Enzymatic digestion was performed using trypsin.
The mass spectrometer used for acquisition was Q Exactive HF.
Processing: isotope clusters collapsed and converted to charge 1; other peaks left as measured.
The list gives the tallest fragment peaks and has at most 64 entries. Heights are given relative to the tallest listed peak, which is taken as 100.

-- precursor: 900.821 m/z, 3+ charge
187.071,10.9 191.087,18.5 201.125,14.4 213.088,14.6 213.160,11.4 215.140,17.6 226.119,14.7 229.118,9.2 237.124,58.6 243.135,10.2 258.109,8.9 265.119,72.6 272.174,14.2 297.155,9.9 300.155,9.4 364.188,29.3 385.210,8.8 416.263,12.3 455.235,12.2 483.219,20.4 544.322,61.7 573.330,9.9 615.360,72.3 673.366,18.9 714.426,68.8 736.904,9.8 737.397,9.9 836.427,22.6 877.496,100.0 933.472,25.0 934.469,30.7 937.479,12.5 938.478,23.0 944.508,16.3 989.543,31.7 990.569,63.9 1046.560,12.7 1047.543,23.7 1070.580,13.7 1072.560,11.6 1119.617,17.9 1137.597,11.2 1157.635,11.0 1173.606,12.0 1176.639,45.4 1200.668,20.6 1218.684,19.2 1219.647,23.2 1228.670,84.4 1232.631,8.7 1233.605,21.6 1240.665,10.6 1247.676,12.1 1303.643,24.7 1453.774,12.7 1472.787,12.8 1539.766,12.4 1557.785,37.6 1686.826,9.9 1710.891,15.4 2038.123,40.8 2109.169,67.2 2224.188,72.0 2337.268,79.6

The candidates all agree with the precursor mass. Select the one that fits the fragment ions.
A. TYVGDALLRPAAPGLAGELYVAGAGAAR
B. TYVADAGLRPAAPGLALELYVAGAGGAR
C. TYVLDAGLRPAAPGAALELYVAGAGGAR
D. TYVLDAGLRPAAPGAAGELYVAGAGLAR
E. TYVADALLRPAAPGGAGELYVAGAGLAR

It's D: TYVLDAGLRPAAPGAAGELYVAGAGLAR.

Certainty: almost certain, 99%
Assignments: [(416.263, "y_4"), (544.322, "y_6"), (615.360, "y_7"), (714.426, "y_8"), (877.496, "y_9"), (990.569, "y_10"), (1119.617, "y_11"), (1176.639, "y_12"), (1247.676, "y_13"), (1472.787, "y_16"), (736.904, "y_16^2"), (2038.123, "y_22"), (2109.169, "y_23"), (2224.188, "y_24"), (2337.268, "y_25"), (1218.684, "y_26^2"), (265.119, "b_2"), (364.188, "b_3"), (989.543, "b_9"), (1157.635, "b_11"), (1228.670, "b_12"), (1453.774, "b_15"), (1710.891, "b_18"), (1219.647, "b_26-NH3^2"), (237.124, "a_2"), (1200.668, "a_12"), (187.071, "internal DA"), (201.125, "internal LD-CO"), (213.160, "internal VL"), (215.140, "internal EL-CO"), (226.119, "internal APG"), (229.118, "internal LD"), (243.135, "internal EL"), (258.109, "internal AGE"), (297.155, "internal AAPG"), (300.155, "internal LDA"), (483.219, "internal PGAAGE")]